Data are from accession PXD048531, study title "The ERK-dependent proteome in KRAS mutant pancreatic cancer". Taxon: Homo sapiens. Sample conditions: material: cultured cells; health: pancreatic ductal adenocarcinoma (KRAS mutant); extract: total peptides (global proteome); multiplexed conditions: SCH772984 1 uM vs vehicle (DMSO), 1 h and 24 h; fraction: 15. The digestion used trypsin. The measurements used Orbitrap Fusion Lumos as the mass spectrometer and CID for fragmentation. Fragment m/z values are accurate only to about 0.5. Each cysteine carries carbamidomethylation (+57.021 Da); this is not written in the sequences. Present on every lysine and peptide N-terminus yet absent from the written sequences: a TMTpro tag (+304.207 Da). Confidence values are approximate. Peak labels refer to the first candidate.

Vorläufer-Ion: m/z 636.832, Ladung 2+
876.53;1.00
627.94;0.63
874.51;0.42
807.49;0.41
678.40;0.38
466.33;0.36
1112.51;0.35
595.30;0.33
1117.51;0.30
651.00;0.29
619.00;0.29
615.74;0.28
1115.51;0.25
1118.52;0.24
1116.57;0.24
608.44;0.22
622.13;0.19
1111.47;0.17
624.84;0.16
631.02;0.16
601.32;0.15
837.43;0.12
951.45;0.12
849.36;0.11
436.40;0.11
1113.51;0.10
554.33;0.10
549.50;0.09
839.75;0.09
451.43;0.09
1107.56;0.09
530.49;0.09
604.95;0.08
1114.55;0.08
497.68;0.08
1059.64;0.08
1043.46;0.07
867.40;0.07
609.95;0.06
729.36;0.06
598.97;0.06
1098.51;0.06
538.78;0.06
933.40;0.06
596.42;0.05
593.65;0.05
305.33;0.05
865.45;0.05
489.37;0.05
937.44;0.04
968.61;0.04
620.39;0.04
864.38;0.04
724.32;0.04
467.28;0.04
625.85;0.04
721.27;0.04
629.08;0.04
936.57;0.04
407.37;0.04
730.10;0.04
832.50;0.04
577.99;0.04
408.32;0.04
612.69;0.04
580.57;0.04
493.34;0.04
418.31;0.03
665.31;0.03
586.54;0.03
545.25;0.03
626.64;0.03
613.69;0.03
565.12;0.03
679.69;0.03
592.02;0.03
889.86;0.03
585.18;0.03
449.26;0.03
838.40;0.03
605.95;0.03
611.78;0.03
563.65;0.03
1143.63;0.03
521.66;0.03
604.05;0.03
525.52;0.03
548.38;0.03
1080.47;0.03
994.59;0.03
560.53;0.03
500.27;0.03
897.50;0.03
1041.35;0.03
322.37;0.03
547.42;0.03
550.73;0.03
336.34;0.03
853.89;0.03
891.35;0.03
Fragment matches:
466.33	y4
595.30	y5 +E
724.32	y6 +E
837.43	y7 +L
436.40	b1 +M
549.50	b2 +L
678.40	b3 +E
807.49	b4 +E
864.38	b5 +G
951.45	b6 +S
1098.51	b7 +F
449.26	y4-NH3
933.40	b6-H2O
1080.47	b7-H2O
627.94	precursor-H2O++
467.28	y4 M+1
596.42	y5 M+1
838.40	y7 M+1
Best match: MLEEGSFR
Certainty: 0.99
Formula: C49[13C]7H90N12[15N]2O17S
Intensity explained: 28%
Cleavages seen: 7 of 7
Neutral mass: 1271.649 Da
Order not fixed by the main ion series: none